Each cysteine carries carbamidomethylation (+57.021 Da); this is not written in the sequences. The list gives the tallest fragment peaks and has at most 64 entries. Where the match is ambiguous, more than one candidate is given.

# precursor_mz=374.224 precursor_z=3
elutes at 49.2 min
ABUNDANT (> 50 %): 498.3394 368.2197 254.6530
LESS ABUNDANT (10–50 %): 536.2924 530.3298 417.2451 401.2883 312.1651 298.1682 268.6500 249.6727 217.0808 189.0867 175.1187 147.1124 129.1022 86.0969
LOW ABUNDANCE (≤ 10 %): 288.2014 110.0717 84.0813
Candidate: LREHSPLLR
P(correct): 0.99
Alternatives: -
PTMs: none | Explained intensity: 59% | Bond coverage: 5 of 8 | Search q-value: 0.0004 | Protein: Phosphate acetyltransferase (pta, Q88PS4)
Peak annotations: Imm-L/I = 86.0969; Imm-H = 110.0717; y1 = 175.1187; y4 2+ = 249.6727; b4 2+ = 268.6500; y2 = 288.2014; b5 2+ = 312.1651; prec-H2O 3+ = 368.2197; y3 = 401.2883; y4 = 498.3394; b4 = 536.2924

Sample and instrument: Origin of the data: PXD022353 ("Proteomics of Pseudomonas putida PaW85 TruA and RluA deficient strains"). Sample origin: Pseudomonas putida KT2440. Experimental condition: strain: PaW85 (KT2440 isogenic); material: whole cells; genotype: truA deletion; medium: M9 glucose + casamino acids; time: mid-log phase. Digested with trypsin. The measurements were made on LTQ Orbitrap XL.